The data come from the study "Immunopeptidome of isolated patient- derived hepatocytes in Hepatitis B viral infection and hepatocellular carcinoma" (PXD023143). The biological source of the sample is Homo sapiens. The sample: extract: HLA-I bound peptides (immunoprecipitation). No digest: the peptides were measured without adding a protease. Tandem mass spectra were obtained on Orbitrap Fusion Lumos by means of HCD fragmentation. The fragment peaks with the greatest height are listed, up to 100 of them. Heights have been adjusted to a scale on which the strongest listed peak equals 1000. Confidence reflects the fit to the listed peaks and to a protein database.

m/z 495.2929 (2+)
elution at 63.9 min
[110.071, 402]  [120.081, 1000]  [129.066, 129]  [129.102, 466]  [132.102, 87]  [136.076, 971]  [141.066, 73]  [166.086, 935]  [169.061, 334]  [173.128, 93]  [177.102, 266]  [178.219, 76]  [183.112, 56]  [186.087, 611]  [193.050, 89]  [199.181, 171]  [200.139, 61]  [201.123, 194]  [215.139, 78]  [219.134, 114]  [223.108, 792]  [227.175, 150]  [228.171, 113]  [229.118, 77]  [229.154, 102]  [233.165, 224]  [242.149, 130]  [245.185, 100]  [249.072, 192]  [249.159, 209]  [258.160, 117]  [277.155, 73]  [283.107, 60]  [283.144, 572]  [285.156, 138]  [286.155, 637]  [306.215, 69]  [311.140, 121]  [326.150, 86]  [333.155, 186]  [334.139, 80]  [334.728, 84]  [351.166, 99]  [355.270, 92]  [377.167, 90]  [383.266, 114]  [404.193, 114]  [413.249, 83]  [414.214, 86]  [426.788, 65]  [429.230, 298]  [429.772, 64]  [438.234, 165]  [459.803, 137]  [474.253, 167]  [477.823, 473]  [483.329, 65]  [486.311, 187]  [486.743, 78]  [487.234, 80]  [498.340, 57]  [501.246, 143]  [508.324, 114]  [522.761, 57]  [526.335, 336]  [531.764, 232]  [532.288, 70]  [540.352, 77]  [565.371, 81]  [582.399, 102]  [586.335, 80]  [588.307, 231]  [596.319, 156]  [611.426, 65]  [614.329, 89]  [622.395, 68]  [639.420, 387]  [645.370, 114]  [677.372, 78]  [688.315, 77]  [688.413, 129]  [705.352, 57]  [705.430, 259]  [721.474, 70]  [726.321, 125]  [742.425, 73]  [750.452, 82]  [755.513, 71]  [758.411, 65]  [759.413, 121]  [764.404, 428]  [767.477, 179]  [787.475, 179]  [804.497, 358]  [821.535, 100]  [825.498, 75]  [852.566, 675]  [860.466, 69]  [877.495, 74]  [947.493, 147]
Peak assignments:
y1 166.086
y2 223.108
y3 351.166
y6 705.430
y7 804.497
b2 186.087
b3 285.156
b4 413.249
b5 526.335
b6 639.420
b7 767.477
y3-H2O 333.155
y3-NH3 334.139
y7-NH3 787.475
b2-NH3 169.061
b5-H2O 508.324
b6-NH3 622.395
b7-NH3 750.452
a5 498.340
a6 611.426
internal-KLI 355.270
internal-KLIQ 483.329
immonium F 120.081
Best hit: GQVKLIQGF
Estimated probability: 99%
Modified residues: none
Molecular formula: C46H76N12O12
Precursor mass error: +0.7 ppm
Cleavages seen: 7 of 8
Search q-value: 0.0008
From protein: Protein ELYS (AHCTF1, Q8WYP5)
Location: 807-815
Protein's organism: Homo sapiens
Residues the ladder does not order: G1-Q2